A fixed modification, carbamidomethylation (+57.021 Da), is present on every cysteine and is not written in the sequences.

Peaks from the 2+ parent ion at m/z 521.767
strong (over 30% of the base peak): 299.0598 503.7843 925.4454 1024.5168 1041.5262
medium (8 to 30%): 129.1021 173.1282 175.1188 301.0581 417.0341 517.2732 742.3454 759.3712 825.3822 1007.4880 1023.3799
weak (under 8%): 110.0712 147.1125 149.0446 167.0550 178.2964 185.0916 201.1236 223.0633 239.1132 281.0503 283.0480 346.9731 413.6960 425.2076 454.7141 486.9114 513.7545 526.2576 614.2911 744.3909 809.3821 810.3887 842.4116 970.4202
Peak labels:
175.12,y1 +R
517.27,y4 +VEN
842.41,y7 +HST
201.12,b2 +SL
526.26,b5 +HST
825.38,y7-NH3
173.13,a2
110.07,imm H
Call: SLHSTVENR
Estimated probability: 0.50
Other contenders: none found

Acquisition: Protease for the digest: trypsin. Instrument: Orbitrap Fusion Lumos. The software merged each recognised isotope cluster into one peak at charge 1.